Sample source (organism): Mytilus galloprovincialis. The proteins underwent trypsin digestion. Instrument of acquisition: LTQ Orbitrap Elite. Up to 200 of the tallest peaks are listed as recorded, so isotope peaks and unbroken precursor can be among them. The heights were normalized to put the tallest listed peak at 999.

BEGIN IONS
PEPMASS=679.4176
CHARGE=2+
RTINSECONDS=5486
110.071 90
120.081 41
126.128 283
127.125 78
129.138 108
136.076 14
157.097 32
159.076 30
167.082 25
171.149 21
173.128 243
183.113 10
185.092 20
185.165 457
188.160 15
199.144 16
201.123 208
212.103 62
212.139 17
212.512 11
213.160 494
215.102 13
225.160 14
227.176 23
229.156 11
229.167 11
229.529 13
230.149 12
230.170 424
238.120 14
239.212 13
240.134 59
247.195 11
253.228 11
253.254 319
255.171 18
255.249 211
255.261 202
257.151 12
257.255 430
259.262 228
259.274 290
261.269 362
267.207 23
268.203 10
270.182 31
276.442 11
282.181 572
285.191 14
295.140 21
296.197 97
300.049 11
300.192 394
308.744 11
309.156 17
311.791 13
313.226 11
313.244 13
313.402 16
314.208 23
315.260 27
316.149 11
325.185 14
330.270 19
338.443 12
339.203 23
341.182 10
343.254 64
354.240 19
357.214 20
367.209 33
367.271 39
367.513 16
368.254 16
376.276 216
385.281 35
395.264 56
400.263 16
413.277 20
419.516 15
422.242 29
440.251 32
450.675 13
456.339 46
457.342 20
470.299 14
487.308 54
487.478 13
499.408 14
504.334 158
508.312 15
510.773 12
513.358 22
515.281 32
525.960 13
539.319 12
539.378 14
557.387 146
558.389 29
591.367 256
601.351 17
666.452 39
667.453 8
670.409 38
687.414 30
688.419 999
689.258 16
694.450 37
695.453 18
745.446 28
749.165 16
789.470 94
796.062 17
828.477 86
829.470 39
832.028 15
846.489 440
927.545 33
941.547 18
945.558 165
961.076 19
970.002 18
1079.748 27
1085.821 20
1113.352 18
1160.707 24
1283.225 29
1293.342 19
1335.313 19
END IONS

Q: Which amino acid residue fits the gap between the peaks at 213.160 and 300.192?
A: Delta = 87.032; match: serine (S) (residue mass 87.032).

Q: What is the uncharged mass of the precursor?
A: Neutral mass: 1356.821 Da; formula: (m/z − 1.00728) × 2.

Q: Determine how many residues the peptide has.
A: The peptide has 11 residues.

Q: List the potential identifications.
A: VLSLVGTPSQK(tmt) [confident]

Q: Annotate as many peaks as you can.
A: 688.419 (y4), 282.181 (b3-H2O), 213.160 (b2), 185.165 (a2), 846.489 (y6), 230.170 (whole tag), 300.192 (b3), 126.128 (tag reporter), 591.367 (y3), 173.128 (int(LS-CO)), 376.276 (y1), 201.123 (int(LS)), 945.558 (y7), 504.334 (y2), 129.138 (tag reporter), 296.197 (int(LSL-H2O)), 789.470 (y5), 828.477 (y6-H2O), 127.125 (tag reporter), 395.264 (b4-H2O), 487.308 (y2-NH3), 670.409 (b7), 385.281 (a4), 927.545 (y7-H2O), 157.097 (int(VG)), 270.182 (int(LVG)), 159.076 (int(GT)), 167.082 (int(PS-H2O)), 314.208 (int(LSL)), 413.277 (b4), 185.092 (int(PS)), 357.214 (int(SLVG)), 183.113 (int(LS-H2O))